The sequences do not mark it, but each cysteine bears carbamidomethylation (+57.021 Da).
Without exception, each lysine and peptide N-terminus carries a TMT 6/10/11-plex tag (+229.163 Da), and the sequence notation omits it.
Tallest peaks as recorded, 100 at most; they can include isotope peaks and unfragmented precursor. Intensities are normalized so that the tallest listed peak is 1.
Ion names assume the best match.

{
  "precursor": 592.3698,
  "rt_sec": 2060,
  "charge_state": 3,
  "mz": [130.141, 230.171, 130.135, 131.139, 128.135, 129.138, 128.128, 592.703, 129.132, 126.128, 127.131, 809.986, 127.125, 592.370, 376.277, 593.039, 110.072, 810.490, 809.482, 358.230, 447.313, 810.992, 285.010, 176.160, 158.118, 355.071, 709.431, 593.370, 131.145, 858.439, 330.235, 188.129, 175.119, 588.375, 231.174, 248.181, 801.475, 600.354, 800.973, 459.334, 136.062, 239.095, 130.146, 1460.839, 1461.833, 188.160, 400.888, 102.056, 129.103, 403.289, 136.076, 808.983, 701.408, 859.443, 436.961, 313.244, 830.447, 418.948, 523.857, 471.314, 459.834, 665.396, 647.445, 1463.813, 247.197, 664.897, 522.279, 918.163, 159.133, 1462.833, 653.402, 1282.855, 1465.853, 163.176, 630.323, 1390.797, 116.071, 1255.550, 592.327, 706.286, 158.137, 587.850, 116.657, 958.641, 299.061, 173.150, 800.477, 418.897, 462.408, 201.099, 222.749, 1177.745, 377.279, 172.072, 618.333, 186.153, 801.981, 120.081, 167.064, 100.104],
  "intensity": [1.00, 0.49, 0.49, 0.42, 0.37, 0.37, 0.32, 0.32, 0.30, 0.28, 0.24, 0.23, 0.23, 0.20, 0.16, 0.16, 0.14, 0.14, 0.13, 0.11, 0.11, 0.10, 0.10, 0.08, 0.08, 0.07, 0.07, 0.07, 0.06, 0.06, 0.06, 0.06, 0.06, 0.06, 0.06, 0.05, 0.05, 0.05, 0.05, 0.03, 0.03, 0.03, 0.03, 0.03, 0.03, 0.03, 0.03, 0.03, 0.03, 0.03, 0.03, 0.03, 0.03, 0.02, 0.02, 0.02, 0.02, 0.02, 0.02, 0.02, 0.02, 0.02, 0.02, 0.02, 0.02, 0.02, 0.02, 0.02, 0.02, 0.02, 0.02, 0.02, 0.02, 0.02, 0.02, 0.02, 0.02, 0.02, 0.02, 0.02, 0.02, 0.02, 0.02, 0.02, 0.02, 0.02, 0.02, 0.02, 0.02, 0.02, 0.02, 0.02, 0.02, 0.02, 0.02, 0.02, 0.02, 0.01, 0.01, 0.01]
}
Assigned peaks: 102.06 is immonium E, 126.13 is tag reporter, 127.13 is tag reporter, 127.13 is tag reporter, 128.13 is tag reporter, 128.14 is tag reporter, 129.13 is tag reporter, 129.14 is tag reporter, 130.14 is tag reporter, 130.14 is tag reporter, 130.15 is tag reporter, 131.14 is tag reporter, 131.15 is tag reporter, 230.17 is cleaved tag, 231.17 is cleaved tag isotope, 330.24 is a1, 358.23 is b1, 376.28 is y1, 377.28 is y1 isotope, 447.31 is y2, 459.33 is y4 2+, 459.83 is y4 2+ isotope, 471.31 is b2, 523.86 is y5 2+, 588.38 is y6 2+, 592.37 is precursor 3+, 592.70 is precursor 3+ isotope, 593.04 is precursor 3+ 2nd isotope, 593.37 is precursor 3+ 3rd isotope, 600.35 is b3, 664.90 is b7 2+, 665.40 is b7 2+ isotope, 709.43 is y8 2+, 830.45 is a5, 858.44 is b5, 859.44 is b5 isotope
Top hit: QLEEEIKAK
Match confidence: 99%
Modifications: only the fixed ones; Molecular formula: C71[13C]12H142N15[15N]3O23; Monoisotopic mass: 1774.0809 Da; Mass error: +3.8 ppm; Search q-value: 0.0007; Source protein: Myosin-1 (Myh1, Q5SX40); Protein positions: 1325-1333; Residues the ladder does not order: I6-K7

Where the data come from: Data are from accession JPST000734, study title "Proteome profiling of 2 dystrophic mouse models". This one is from Mus musculus. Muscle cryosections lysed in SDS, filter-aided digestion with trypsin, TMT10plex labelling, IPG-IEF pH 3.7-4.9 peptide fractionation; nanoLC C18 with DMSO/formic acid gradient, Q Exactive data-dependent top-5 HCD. Conditions of this sample: strain: C57BL/6 background; material: tibialis anterior muscle; health: mixed: healthy and Duchenne muscular dystrophy models; time: 80 weeks of age; multiplexed genotypes: wild type, mdx, mdx52 (3 mice each); fraction: IEF fraction 67. Cleaved with trypsin. The spectra come from Q Exactive, and fragmentation was by HCD.